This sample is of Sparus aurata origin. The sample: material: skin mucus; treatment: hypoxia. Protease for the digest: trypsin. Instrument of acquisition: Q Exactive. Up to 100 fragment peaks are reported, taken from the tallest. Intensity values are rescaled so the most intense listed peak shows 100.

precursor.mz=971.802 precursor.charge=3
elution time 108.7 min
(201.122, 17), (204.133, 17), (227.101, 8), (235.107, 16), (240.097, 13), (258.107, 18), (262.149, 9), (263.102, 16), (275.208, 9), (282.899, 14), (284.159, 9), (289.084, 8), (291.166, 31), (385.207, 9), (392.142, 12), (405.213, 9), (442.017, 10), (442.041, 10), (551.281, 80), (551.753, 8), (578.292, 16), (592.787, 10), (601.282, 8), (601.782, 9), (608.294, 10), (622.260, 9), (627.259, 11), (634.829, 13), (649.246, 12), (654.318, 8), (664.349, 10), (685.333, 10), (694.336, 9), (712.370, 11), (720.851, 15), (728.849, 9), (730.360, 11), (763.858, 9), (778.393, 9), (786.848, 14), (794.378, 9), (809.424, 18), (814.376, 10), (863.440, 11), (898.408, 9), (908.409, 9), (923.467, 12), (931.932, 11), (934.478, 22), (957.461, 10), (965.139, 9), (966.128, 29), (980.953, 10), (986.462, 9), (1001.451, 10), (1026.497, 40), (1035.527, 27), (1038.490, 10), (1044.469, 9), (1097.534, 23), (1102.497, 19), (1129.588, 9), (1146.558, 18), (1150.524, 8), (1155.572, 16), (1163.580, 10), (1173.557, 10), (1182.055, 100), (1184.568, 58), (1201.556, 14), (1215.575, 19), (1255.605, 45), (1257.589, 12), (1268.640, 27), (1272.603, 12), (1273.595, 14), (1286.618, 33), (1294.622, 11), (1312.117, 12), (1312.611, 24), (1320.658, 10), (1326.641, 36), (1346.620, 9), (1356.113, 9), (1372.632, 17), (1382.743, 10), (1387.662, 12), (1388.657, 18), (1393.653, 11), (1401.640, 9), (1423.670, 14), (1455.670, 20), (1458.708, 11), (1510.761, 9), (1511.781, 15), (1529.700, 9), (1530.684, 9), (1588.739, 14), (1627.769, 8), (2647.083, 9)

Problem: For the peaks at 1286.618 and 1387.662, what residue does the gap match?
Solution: The peaks are 101.044 apart, matching threonine (T) with residue mass 101.048.

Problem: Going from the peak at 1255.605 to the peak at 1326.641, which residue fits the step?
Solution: The gap amounts to 71.036; the matching residue is alanine (A) at residue mass 71.037.

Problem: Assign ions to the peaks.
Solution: 1182.06: b23++, 551.28: y5+, 1184.57: y11+, 1255.61: y12+, 1026.50: y9+, 1326.64: y13+, 1286.62: b12+, 291.17: y3+, 966.13: precursor-NH3+++, 1312.61: b25++ iso1, 1097.53: y10+, 1455.67: y14+, 1102.50: b10+, 1215.58: b11+, 1388.66: b13+ iso1, 204.13: y2+, 720.85: b14-H2O++, 1312.12: b25++, 1387.66: b13+, 1458.71: b14+, 608.29: b11++, 592.79: y11++, 1001.45: b9+, 685.33: b13-H2O++, 1346.62: b26-H2O++, 694.34: b13++, 763.86: y15++, 385.21: b4+, 794.38: b15++, 1627.77: y16+, 551.75: b10++

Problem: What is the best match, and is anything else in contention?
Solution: GIVDTEDRDTLATAEAASAGFRDPYSGK
P(correct): 0.99
Runners-up: none close

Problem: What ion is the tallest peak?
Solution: The peak at m/z 1182.055 is assigned to b23++, which represents the first 23 residues (GIVDTEDRDTLATAEAASAGFRD), charge 2+.